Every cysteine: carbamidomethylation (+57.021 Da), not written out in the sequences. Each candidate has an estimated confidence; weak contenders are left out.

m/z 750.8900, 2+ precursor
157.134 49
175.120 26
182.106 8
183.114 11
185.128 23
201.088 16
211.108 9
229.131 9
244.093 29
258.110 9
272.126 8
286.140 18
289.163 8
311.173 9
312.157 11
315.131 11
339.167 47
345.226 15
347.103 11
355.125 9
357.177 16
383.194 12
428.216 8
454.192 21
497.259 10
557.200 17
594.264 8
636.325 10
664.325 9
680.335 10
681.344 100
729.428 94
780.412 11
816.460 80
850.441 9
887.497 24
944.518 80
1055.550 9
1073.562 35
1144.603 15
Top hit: ALGDAEGASPSSLGLR
Assignment confidence: almost certain, 99%
Calculated mass: 1499.7580 Da | Precursor mass error: +5.0 ppm | Bond coverage: 9 of 15 | Taxon: Homo sapiens | Observed mass: 1499.765 Da
What each peak is:
157.134 49 a2+
175.120 26 y1+
182.106 8 ?
183.114 11 ?
185.128 23 b2+
201.088 16 internal-AE
211.108 9 ?
229.131 9 ?
244.093 29 internal-GDA
258.110 9 internal-AEG
272.126 8 internal-SPS
286.140 18 internal-LGD
289.163 8 ?
311.173 9 ?
312.157 11 ?
315.131 11 ?
339.167 47 b4-H2O+
345.226 15 y3+
347.103 11 ?
355.125 9 ?
357.177 16 b4+
383.194 12 ?
428.216 8 b5+
454.192 21 ?
497.259 10 ?
557.200 17 ?
594.264 8 ?
636.325 10 ?
664.325 9 ?
680.335 10 ?
681.344 100 ?
729.428 94 y7+
780.412 11 ?
816.460 80 y8+
850.441 9 ?
887.497 24 y9+
944.518 80 y10+
1055.550 9 y11-H2O+
1073.562 35 y11+
1144.603 15 y12+

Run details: The sample was obtained from Homo sapiens. Fragmentation = HCD.